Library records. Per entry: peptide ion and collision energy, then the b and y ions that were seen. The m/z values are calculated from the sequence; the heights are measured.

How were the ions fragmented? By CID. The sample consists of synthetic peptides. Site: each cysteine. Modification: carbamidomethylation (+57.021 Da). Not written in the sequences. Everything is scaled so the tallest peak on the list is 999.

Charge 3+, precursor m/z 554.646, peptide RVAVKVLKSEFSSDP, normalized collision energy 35
231.098|18 (y2), 256.177|4 (b2), 318.130|13 (y3)
327.214|15 (b3), 327.227|15 (b6++), 405.162|8 (y4)
426.282|16 (b4), 554.377|1 (b5), 554.780|1 (y10++)
629.388|44 (b11++), 653.446|11 (b6), 668.361|3 (y12++)
672.904|41 (b12++), 681.273|7 (y6), 716.420|128 (b13++)
753.414|7 (y14++), 766.530|10 (b7), 768.305|7 (y7)
773.933|999 (b14++), 894.625|9 (b8), 896.400|6 (y8)
981.657|1 (b9), 1009.484|6 (y9), 1108.552|1 (y10)
1110.699|1 (b10)

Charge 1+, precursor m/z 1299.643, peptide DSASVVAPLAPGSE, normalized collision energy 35
361.135|1 (b4), 389.167|113 (y4), 460.204|50 (y5)
559.272|15 (b6), 573.288|2 (y6), 630.309|72 (b7)
670.341|815 (y7), 727.362|9 (b8), 741.378|406 (y8)
840.446|232 (y9), 911.483|999 (b10), 939.515|17 (y10)
1008.536|17 (b11), 1026.547|28 (y11), 1065.557|19 (b12)
1097.584|10 (y12), 1152.589|101 (b13), 1184.616|10 (y13)

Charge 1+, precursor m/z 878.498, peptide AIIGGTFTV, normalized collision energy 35
298.213|13 (b3), 355.234|42 (b4), 366.202|28 (y3)
412.255|44 (b5), 467.250|64 (y4), 513.303|302 (b6)
524.271|87 (y5), 581.293|524 (y6), 660.372|785 (b7)
694.377|999 (y7), 761.419|764 (b8), 807.461|17 (y8)

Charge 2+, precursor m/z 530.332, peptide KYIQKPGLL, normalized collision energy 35
245.186|18 (y2), 264.181|2 (y5++), 292.166|131 (b2)
302.207|5 (y3), 331.205|3 (b5++), 379.732|6 (b6++)
384.753|8 (y7++), 399.260|331 (y4), 405.250|196 (b3)
408.242|13 (b7++), 464.784|157 (b8++), 466.284|55 (y8++)
527.355|1 (y5), 533.308|25 (b4), 655.414|269 (y6)
661.403|219 (b5), 758.456|15 (b6), 768.498|714 (y7)
815.477|21 (b7), 928.561|13 (b8), 931.561|999 (y8)

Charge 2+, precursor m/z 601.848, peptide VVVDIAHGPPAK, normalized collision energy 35
199.144|111 (b2), 218.150|10 (y2), 298.213|37 (b3)
303.672|12 (y6++), 315.203|56 (y3), 339.190|17 (y7++)
395.732|68 (y8++), 412.255|409 (y4), 413.239|166 (b4)
444.751|9 (b9++), 453.246|132 (y9++), 469.277|484 (y5)
502.780|999 (y10++), 526.324|64 (b5), 528.795|30 (b11++)
552.314|208 (y11++), 597.361|5 (b6), 606.336|39 (y6)
677.373|364 (y7), 734.420|253 (b7), 790.457|182 (y8)
791.441|395 (b8), 888.494|34 (b9), 905.484|244 (y9)
985.547|30 (b10), 1004.552|394 (y10), 1056.584|124 (b11)
1103.621|13 (y11)

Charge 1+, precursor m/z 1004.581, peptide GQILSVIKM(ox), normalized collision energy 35
294.148|159 (y2), 299.171|78 (b3), 407.232|528 (y3)
412.255|200 (b4), 499.287|106 (b5), 506.301|287 (y4)
593.333|462 (y5), 598.356|947 (b6), 706.417|292 (y6)
711.440|999 (b7), 819.501|167 (y7), 839.535|500 (b8)
947.559|49 (y8)